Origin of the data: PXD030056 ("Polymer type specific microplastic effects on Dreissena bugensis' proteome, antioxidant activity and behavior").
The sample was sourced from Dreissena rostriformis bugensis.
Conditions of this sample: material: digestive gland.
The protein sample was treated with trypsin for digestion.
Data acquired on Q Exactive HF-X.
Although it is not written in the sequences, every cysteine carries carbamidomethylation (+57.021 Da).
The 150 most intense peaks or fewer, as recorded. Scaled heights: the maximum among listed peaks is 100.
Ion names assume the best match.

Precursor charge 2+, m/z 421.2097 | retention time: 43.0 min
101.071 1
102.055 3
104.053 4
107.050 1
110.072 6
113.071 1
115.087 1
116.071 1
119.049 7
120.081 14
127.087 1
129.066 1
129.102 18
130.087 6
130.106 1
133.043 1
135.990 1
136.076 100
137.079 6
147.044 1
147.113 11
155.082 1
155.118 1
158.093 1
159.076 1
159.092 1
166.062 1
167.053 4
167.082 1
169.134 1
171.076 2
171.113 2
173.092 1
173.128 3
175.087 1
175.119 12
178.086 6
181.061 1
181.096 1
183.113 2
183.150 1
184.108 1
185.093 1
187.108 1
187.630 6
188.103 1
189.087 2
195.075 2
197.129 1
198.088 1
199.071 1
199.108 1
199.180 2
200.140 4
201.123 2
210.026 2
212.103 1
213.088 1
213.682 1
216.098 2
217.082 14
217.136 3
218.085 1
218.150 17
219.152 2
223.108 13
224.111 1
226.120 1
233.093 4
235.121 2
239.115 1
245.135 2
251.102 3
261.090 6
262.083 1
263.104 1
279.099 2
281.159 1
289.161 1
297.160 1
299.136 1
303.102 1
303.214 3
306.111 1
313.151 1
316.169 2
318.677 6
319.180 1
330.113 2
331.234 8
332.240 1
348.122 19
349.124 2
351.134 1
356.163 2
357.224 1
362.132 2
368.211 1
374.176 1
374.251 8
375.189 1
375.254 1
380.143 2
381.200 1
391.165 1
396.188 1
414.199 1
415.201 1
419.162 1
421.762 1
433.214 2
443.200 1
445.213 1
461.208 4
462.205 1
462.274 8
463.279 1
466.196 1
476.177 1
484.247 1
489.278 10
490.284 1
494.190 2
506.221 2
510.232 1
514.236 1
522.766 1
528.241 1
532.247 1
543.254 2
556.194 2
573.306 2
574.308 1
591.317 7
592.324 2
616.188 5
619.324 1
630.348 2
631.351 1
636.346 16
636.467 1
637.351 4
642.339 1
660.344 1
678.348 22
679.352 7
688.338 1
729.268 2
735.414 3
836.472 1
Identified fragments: 102.055 (immonium E), 104.053 (immonium M), 129.102 (y1-H2O), 130.087 (y1-NH3), 130.106 (y1-H2O 13C), 136.076 (immonium Y), 137.079 (immonium Y 13C), 147.113 (y1), 189.087 (int SE-CO), 199.071 (int SE-H2O), 200.140 (y2-H2O), 201.123 (y2-NH3), 217.082 (int SE), 218.085 (int SE 13C), 218.150 (y2), 219.152 (y2 13C), 223.108 (a2), 224.111 (a2 13C), 233.093 (b2-H2O), 251.102 (b2), 261.090 (int EM), 316.169 (int MIA), 330.113 (int SEM-H2O), 331.234 (y3), 332.240 (y3 13C), 348.122 (int SEM), 349.124 (int SEM 13C), 356.163 (int EMI-H2O), 362.132 (b3-H2O), 374.176 (int EMI), 380.143 (b3), 445.213 (int EMIA), 461.208 (int SEMI), 462.274 (y4), 463.279 (y4 13C), 573.306 (y5-H2O), 574.308 (y5-H2O 13C), 591.317 (y5), 592.324 (y5 13C), 660.344 (y6-H2O), 678.348 (y6), 679.352 (y6 13C)
Call: YSEMIAK
Estimated confidence: 99%
Modified residues: none; Error: -0.3 ppm; Protein: H15 domain-containing protein (DPMN_110414, A0A9D4KCB9)